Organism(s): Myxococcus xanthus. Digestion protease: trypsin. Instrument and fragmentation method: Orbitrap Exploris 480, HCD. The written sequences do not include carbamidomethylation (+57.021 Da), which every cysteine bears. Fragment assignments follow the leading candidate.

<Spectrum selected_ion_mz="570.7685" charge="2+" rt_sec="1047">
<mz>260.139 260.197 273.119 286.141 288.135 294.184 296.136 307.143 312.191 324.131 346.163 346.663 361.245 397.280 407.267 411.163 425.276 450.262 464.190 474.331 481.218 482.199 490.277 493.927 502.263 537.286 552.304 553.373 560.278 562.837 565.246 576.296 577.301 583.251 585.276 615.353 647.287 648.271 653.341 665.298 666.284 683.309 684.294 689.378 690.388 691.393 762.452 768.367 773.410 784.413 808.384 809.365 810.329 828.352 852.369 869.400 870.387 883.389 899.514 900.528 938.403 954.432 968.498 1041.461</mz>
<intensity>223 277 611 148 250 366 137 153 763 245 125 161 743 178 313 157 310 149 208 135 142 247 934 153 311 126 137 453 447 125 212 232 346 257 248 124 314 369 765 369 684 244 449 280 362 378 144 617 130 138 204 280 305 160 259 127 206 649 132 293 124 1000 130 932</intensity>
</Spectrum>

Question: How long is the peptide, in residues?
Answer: The peptide is 10 residues long.

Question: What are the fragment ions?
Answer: 490.277 is y4+ | 653.341 is y5+ | 768.367 is y6+ | 883.389 is y7+ | 954.432 is y8+ | 1041.461 is y9+

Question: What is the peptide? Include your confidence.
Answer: VSADDYPAFR
How sure: very high
Alternative assignments: -

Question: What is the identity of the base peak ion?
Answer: m/z 954.432 corresponds to y8+, i.e. the last 8 residues (ADDYPAFR), charge 1+.

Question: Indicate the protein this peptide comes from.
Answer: Cell division protein FtsK (BHS09_06125, A0AAE6FWP8), residues 1182 to 1191; the same sequence is also encoded elsewhere (other genes: 1).